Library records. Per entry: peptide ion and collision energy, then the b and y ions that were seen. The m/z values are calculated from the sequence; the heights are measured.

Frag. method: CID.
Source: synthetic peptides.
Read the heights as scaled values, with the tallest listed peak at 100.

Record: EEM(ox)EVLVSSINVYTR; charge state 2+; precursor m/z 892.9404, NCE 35
259.092 1 b2
276.167 3 y2
406.128 2 b3
439.230 30 y3
470.248 1 y8^2
535.170 4 b4
538.298 7 y4
634.239 17 b5
652.341 33 y5
690.380 1 y12^2
747.323 21 b6
763.898 5 y13^2
765.425 20 y6
828.419 20 y14^2
846.391 53 b7
852.457 36 y7
933.423 18 b8
939.489 100 y8
1020.455 5 b9
1038.558 45 y9
1133.539 4 b10
1151.642 50 y10
1247.582 4 b11
1250.710 3 y11
1346.651 25 b12
1379.753 2 y12
1509.714 4 b13
1526.788 1 y13
1610.762 3 b14
1655.831 1 y14

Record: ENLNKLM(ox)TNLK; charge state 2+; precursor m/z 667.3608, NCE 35
244.093 17 b2
260.197 9 y2
300.161 1 b5^2
357.177 19 b3
368.207 1 y6^2
374.240 11 y3
430.221 1 b7^2
432.255 5 y7^2
471.220 13 b4
475.287 43 y4
480.745 5 b8^2
489.276 21 y8^2
545.818 39 y9^2
594.308 28 b10^2
599.315 9 b5
602.840 86 y10^2
622.323 69 y5
712.399 19 b6
735.407 100 y6
859.434 14 b7
863.502 53 y7
960.482 14 b8
977.545 55 y8
1074.525 9 b9
1090.629 12 y9
1187.609 17 b10
1204.672 1 y10

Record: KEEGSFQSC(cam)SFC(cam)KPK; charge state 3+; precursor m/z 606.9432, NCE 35
194.097 1 b3^2
244.166 8 y2
258.145 2 b2
266.124 1 b5^2
266.649 1 y4^2
339.658 1 b6^2
340.183 1 y5^2
372.261 4 y3
383.699 3 y6^2
387.187 2 b3
403.688 2 b7^2
444.209 1 b4
447.204 4 b8^2
463.715 5 y7^2
507.231 13 y8^2
527.219 1 b9^2
531.241 6 b5
532.291 11 y4
570.735 10 b10^2
571.260 10 y9^2
644.794 3 y10^2
678.309 10 b6
679.360 15 y5
688.310 3 y11^2
716.821 11 y12^2
724.284 1 b12^2
766.392 22 y6
781.342 43 y13^2
788.332 2 b13^2
806.368 8 b7
836.858 27 b14^2
845.864 100 y14^2
893.400 4 b8
926.422 9 y7
1013.454 15 y8
1053.431 1 b9
1140.463 1 b10
1141.513 2 y9
1287.531 1 b11
1288.581 1 y10
1375.613 1 y11
1432.635 1 y12
1447.562 1 b12

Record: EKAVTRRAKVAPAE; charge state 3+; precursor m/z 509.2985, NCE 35
148.060 7 y1
165.095 1 b3^2
219.098 3 y2
258.145 1 b2
265.153 1 b5^2
307.679 1 y6^2
316.150 12 y3
329.182 1 b3
387.187 2 y4
421.248 8 y8^2
421.254 8 b7^2
428.250 1 b4
486.256 1 y5
499.299 1 y9^2
520.820 2 b9^2
529.298 1 b5
549.823 1 y10^2
570.354 5 b10^2
599.357 2 y11^2
605.873 34 b11^2
614.351 1 y6
634.875 16 y12^2
654.399 11 b12^2
685.388 1 y7
685.399 1 b6
689.917 100 b13^2
698.923 10 y13^2
841.489 1 y8
841.500 1 b7
997.590 1 y9
1040.632 1 b9
1210.738 1 b11

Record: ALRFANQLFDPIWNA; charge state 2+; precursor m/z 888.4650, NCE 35
341.230 5 b3
390.177 19 y3
488.298 3 b4
503.261 1 y4
531.298 1 b9^2
559.335 8 b5
588.812 1 b10^2
600.314 61 y5
637.338 2 b11^2
673.378 5 b6
693.880 6 b12^2
715.341 40 y6
786.920 78 b13^2
796.404 11 y13^2
801.437 22 b7
843.941 82 b14^2
862.409 22 y7
914.521 26 b8
975.493 12 y8
1061.589 77 b9
1103.552 8 y9
1176.616 100 b10
1217.595 6 y10
1273.669 1 b11
1288.632 1 y11
1386.753 55 b12
1435.700 6 y12
1572.832 13 b13
1591.802 1 y13

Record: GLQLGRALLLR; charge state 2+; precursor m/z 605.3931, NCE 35
171.113 1 b2
175.119 16 y1
288.203 10 y2
293.208 1 y5^2
299.171 21 b3
313.193 1 b6^2
371.258 2 y6^2
399.769 4 y7^2
401.287 17 y3
405.253 4 b8^2
412.255 5 b4
456.311 7 y8^2
461.795 3 b9^2
469.277 4 b5
514.371 19 y4
518.337 2 b10^2
520.340 15 y9^2
576.882 9 y10^2
585.408 48 y5
625.378 16 b6
696.415 12 b7
741.509 2 y6
798.531 5 y7
809.499 32 b8
911.615 3 y8
922.583 59 b9
1035.667 100 b10
1039.673 1 y9
1152.758 1 y10

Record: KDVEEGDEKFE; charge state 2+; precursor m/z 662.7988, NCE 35
244.129 5 b2
295.129 25 y2
301.145 1 b5^2
334.150 1 y5^2
343.198 5 b3
387.169 3 b7^2
423.224 8 y3
427.182 1 y7^2
472.240 7 b4
491.704 1 y8^2
515.738 4 b9^2
541.238 2 y9^2
552.266 28 y4
589.272 100 b10^2
598.751 4 y10^2
601.283 11 b5
667.293 1 y5
724.315 13 y6
773.331 46 b7
853.357 12 y7
902.374 21 b8
982.400 8 y8
1030.469 47 b9
1081.468 9 y9
1177.537 1 b10
1196.495 15 y10

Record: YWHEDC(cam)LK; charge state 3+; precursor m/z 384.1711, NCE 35
147.113 7 y1
210.617 1 y3^2
244.108 4 b3^2
260.197 5 y2
268.131 1 y4^2
308.629 2 b4^2
332.652 2 y5^2
350.150 3 b2
366.143 14 b5^2
401.182 24 y6^2
420.228 8 y3
446.158 13 b6^2
487.209 11 b3
494.221 100 y7^2
502.700 3 b7^2
535.254 6 y4
616.251 1 b4
664.297 11 y5
731.278 1 b5
801.356 2 y6
891.309 2 b6
1004.393 1 b7

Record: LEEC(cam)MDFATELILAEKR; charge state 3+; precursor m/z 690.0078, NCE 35
243.134 8 b2
252.150 1 y4^2
303.214 2 y2
308.692 1 y5^2
365.235 1 y6^2
372.177 2 b3
432.257 1 y3
486.298 1 y8^2
503.294 1 y4
532.207 2 b4
536.822 2 y9^2
572.340 5 y10^2
616.378 2 y5
645.874 9 y11^2
663.248 2 b5
703.388 15 y12^2
729.462 1 y6
768.908 18 y13^2
778.275 1 b6
842.546 1 y7
848.923 28 y14^2
913.445 100 y15^2
925.343 1 b7
971.588 1 y8
977.966 9 y16^2
996.380 1 b8
1072.636 1 y9
1097.428 1 b9
1143.673 1 y10
1226.470 1 b10
1290.742 1 y11
1339.554 1 b11
1452.639 1 b12
1565.723 1 b13
1765.802 1 b15

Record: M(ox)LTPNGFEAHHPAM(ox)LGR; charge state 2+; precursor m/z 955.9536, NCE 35
345.224 3 y3
362.174 4 b3
492.260 3 y4
563.297 2 y5
567.777 1 y10^2
573.270 1 b5
626.282 1 b11^2
660.350 100 y6
726.844 2 y13^2
777.360 3 b7
797.409 51 y7
825.894 36 y15^2
840.387 1 b15^2
906.403 13 b8
934.468 29 y8
977.440 3 b9
1005.505 26 y9
1114.499 34 b10
1134.547 9 y10
1251.557 84 b11
1281.616 3 y11
1338.637 10 y12
1348.610 1 b12
1419.647 3 b13
1549.733 18 y14

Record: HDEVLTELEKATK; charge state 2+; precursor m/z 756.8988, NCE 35
248.160 8 y2
253.093 44 b2
319.198 19 y3
345.213 4 y6^2
348.172 4 b6^2
382.136 26 b3
447.293 22 y4
460.258 5 y8^2
469.235 4 b8^2
481.204 55 b4
516.800 8 y9^2
566.335 22 y10^2
576.335 22 y5
594.288 58 b5
630.856 15 y11^2
633.322 24 b11^2
683.846 48 b12^2
688.369 64 y12^2
689.419 40 y6
695.336 24 b6
818.462 29 y7
824.378 33 b7
919.509 99 y8
937.463 30 b8
1032.594 100 y9
1066.505 60 b9
1131.662 44 y10
1194.600 21 b10
1260.705 77 y11
1265.637 22 b11
1366.685 13 b12
1375.731 33 y12

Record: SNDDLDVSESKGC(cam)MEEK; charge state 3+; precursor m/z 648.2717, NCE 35
202.082 4 b2
203.103 1 y3^2
276.155 1 y2
317.109 3 b3
348.638 1 y5^2
377.149 1 y6^2
405.198 1 y3
432.136 2 b4
441.196 3 y7^2
484.712 6 y8^2
536.238 1 y4
545.220 4 b5
549.234 3 y9^2
592.750 23 y10^2
595.762 1 b11^2
624.273 5 b12^2
642.284 7 y11^2
660.247 1 b6
696.269 1 y5
699.797 48 y12^2
753.291 3 y6
756.339 36 y13^2
759.316 1 b7
769.809 1 b14^2
813.853 37 y14^2
834.330 1 b15^2
846.348 1 b8
871.366 100 y15^2
881.386 3 y7
898.851 1 b16^2
928.388 4 y16^2
968.418 1 y8
975.390 1 b9
1062.422 1 b10
1097.460 1 y9
1184.492 1 y10
1190.517 1 b11
1283.561 1 y11
1407.569 1 b13